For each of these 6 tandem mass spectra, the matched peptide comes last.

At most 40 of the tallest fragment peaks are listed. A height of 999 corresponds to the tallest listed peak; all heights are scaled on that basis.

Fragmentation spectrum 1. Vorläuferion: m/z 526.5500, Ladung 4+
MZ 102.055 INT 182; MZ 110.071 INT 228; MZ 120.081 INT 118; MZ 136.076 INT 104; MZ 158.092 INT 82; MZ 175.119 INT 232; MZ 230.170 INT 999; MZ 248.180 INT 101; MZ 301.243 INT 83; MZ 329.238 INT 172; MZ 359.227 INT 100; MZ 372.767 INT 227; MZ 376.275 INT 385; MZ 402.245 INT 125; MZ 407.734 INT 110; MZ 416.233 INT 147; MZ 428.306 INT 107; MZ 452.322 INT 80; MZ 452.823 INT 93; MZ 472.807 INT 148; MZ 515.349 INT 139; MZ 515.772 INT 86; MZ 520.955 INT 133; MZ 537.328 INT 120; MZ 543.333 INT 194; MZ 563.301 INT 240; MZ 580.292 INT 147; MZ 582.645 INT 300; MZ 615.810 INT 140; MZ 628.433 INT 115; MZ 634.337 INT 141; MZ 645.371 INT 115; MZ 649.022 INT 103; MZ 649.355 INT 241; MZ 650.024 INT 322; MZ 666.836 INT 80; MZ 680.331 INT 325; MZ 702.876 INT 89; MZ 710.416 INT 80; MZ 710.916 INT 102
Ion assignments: 376.28 is y1 +K[TMT6plex], 372.77 is y4^2 +VIR, 472.81 is y6^2 +AE, 537.33 is y7^2 +E, 645.37 is y9^2 +SE, 702.88 is y10^2 +D, 520.96 is y11^3 +R, 329.24 is b1 +[TMT6plex]-V, 428.31 is b2 +V, 543.33 is b3 +D, 407.73 is b5^2 +RD, 515.77 is b7^2 +SE, 580.29 is b8^2 +E, 615.81 is b9^2 +A, 680.33 is b10^2 +E, 628.43 is y3-17, 301.24 is a1, 102.06 is imm E, 230.17 is intact tag
Hits: {"[TMT6plex]-VVDRDSEEAEVIRK[TMT6plex]": "confident, 99%"}
Bonds covered: 10 of 13
Observed mass: 2102.171 Da

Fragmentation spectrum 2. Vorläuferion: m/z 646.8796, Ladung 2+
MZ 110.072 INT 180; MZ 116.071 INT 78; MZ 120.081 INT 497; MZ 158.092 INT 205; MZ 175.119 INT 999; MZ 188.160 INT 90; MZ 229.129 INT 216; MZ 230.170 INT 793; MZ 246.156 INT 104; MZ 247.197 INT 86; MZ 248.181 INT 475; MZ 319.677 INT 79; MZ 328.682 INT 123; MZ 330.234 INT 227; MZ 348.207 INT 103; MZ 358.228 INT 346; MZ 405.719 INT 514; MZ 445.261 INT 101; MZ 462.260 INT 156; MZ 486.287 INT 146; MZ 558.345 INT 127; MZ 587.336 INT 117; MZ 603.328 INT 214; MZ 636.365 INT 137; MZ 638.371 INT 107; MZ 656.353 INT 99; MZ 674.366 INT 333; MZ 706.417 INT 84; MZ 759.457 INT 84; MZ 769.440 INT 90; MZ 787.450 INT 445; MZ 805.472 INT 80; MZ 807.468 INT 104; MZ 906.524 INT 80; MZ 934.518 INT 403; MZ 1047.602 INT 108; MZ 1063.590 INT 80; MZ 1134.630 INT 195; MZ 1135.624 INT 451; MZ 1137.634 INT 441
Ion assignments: 175.12 is y1 +R, 246.16 is y2 +A, 706.42 is y6, 807.47 is y7 +T, 358.23 is b1 +[TMT6plex]-Q, 486.29 is b2 +Q, 587.34 is b3 +T, 674.37 is b4 +S, 787.45 is b5 +L, 934.52 is b6 +F, 1047.60 is b7 +I, 158.09 is y1-17, 229.13 is y2-17, 656.35 is b4-18, 769.44 is b5-18, 330.23 is a1, 759.46 is a5, 906.52 is a6, 638.37 is p-17^2, 120.08 is imm F, 230.17 is intact tag
Hits: {"[TMT6plex]-QQTSLFIAR": "confident, 99%"}
Bonds covered: 8 of 8
Observed mass: 1291.745 Da

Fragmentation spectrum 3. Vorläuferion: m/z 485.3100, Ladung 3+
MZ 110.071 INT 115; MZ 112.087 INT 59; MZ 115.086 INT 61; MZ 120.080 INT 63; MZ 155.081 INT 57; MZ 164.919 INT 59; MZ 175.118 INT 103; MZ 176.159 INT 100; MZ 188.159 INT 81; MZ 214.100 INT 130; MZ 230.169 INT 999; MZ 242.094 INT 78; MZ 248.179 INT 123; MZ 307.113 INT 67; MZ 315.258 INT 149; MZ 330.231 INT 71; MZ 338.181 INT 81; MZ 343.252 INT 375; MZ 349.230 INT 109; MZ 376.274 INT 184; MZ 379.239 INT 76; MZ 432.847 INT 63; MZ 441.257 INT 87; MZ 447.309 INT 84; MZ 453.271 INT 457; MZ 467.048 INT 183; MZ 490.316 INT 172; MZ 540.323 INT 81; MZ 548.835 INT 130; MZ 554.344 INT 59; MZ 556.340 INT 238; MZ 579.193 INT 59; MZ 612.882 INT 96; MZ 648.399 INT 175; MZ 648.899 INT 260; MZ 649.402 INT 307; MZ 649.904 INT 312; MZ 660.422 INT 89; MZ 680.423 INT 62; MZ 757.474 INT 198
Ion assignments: 376.27 is y1 +K[TMT6plex], 490.32 is y2 +N, 660.42 is y4 +GL, 757.47 is y5 +P, 379.24 is y5^2, 556.34 is y8^2 +PTR, 343.25 is b1 +[TMT6plex]-L, 349.23 is b4^2 +PTR, 680.42 is b4-17, 315.26 is a1, 112.09 is imm R-17, 230.17 is intact tag
Hits: {"[TMT6plex]-LPTRPGLNK[TMT6plex]": "confident, 98%"}
Bonds covered: 5 of 8
Observed mass: 1452.908 Da

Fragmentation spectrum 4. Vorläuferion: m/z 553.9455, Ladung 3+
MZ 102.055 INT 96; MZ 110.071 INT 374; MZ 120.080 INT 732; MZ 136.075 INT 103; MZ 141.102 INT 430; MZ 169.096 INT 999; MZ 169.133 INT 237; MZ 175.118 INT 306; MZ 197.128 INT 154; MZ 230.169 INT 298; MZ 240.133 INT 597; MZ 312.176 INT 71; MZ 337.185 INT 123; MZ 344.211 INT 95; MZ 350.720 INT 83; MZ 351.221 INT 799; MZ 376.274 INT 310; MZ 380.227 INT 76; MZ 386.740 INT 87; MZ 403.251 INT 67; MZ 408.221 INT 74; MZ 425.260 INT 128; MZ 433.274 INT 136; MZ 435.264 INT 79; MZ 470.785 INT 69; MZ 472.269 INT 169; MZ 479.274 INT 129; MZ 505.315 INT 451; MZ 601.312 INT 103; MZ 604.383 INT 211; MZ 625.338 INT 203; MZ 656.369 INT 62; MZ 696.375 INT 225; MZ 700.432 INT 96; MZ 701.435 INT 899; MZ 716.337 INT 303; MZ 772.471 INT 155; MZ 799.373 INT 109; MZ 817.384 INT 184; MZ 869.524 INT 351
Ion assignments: 175.12 is y1 +R, 312.18 is y2 +H, 425.26 is y3 +L, 625.34 is y5 +AE, 696.38 is y6 +A, 344.21 is b1 +[TMT6plex]-N, 472.27 is b2 +Q, 601.31 is b3 +E, 716.34 is b4 +D, 817.38 is b5 +T, 799.37 is b5-18, 102.06 is imm E, 110.07 is imm H, 120.08 is imm F, 230.17 is intact tag
Hits: {"[TMT6plex]-NQEDTFAAELHR": "confident, 99%"}
Bonds covered: 10 of 11
Observed mass: 1658.815 Da

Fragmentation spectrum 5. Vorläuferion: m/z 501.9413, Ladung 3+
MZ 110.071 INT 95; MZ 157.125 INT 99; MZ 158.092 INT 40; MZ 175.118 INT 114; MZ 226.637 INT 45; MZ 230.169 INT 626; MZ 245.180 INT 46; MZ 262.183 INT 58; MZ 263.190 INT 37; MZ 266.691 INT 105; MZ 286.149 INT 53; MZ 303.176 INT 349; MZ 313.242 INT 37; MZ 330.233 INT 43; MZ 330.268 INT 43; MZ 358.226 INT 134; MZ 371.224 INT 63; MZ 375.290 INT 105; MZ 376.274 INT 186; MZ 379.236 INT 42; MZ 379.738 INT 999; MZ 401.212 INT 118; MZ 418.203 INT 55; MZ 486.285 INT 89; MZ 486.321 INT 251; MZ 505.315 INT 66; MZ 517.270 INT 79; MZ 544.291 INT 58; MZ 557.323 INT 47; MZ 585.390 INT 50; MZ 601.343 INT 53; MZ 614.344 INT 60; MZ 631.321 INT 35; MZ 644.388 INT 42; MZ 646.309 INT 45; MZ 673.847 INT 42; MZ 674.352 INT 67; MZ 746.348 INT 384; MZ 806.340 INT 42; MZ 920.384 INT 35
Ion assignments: 376.27 is y1 +K[TMT6plex], 505.32 is y2 +E, 358.23 is b1 +[TMT6plex]-Q, 486.29 is b2 +Q, 557.32 is b3 +A, 614.34 is b4 +G, 330.23 is a1, 230.17 is intact tag
Hits: {"[TMT6plex]-QQAGQEQEK[TMT6plex]": "probable, 90%", "[TMT6plex]-QGESDPERK[TMT6plex]": "unlikely, 5%"}
More than one peptide fits the precursor and some of the fragments.
Bonds covered: 6 of 8
Observed mass: 1502.802 Da

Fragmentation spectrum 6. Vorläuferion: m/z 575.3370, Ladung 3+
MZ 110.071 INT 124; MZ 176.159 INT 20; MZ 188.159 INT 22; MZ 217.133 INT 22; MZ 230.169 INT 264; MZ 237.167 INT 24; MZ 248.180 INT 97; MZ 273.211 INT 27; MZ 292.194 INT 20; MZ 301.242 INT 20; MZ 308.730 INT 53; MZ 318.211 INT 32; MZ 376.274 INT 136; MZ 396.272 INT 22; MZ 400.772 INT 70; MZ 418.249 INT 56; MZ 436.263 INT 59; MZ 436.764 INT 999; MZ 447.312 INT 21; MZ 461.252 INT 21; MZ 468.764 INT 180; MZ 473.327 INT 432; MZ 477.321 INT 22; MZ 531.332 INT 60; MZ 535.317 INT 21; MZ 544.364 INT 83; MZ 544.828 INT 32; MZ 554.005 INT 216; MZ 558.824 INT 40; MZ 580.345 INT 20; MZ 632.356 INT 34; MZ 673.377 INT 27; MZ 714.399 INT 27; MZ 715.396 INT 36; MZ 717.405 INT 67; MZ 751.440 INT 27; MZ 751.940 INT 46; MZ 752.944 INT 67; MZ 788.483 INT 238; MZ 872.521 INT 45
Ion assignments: 376.27 is y1 +K[TMT6plex], 473.33 is y2 +P, 237.17 is y2^2, 544.36 is y3 +A, 788.48 is y5 +PF, 468.76 is b4^2, 872.52 is b4-64, 554.01 is p-64^3, 230.17 is intact tag
Hits: {"[TMT6plex]-M[Oxidation]K[TMT6plex]SDPFAPK[TMT6plex]": "confident, 98%"}
Bonds covered: 4 of 8
Observed mass: 1722.989 Da

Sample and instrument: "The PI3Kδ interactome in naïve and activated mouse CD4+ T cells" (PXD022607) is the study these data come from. The sample was prepared from Mus musculus. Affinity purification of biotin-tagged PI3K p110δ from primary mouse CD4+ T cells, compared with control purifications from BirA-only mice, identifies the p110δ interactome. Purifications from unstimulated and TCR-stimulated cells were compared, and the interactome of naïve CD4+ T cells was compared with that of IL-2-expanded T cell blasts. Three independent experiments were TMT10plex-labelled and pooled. The sample: material: CD4+ T cell blasts; extract: streptavidin affinity purification; mixed: p110δ-AviTag vs control pull-down, unstimulated vs TCR-stimulated. Proteins were digested with trypsin. Which instrument and fragmentation? Q Exactive Plus and HCD.